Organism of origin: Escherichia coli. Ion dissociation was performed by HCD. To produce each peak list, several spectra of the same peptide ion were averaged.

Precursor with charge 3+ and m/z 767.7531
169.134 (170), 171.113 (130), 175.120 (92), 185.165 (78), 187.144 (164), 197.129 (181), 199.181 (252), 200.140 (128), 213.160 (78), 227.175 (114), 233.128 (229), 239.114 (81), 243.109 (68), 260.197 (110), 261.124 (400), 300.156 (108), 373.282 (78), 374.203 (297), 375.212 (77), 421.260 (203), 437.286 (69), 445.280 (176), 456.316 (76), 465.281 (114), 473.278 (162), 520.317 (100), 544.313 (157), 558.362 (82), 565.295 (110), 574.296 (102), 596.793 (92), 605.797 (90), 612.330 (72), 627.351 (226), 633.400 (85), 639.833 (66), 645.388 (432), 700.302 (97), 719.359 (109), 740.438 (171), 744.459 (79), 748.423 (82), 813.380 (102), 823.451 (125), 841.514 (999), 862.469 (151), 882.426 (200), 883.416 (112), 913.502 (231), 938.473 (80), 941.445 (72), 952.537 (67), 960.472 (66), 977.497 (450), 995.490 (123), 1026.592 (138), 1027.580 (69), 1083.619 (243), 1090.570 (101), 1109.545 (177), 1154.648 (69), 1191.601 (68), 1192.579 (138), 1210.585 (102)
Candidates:
- PYIVATITSNSAGGQPVSLANLK: 99%
Modified residues: none
Molecular formula: C102H169N27O33
Monoisotopic mass: 2300.2376 Da
Explained intensity: 53%
Protein: Tryptophanase (tnaA, P0A853)
Location: 189-211
Taxon: Escherichia coli
Residues whose order the peaks leave open: P1-Y2, T6-S11, G14-Q15, A20-N21, L22-K23
Peak identities:
  260.197 y2
  445.280 y4
  558.362 y5
  645.388 y6
  744.459 y7
  841.514 y8
  421.260 y8^2
  1026.592 y10
  1083.619 y11
  1154.648 y12
  261.124 b2
  374.203 b3
  473.278 b4
  544.313 b5
  952.537 y9-17
  612.330 y13-18^2
  243.109 b2-18
  627.351 b6-18
  740.438 b7-18
  233.128 a2
  169.134 int(PV-28)
  171.113 int(VA)
  185.165 int(IV-28)
  197.129 int(PV)
  213.160 int(IV)
  375.212 b3 iso1
  1027.580 y10 iso1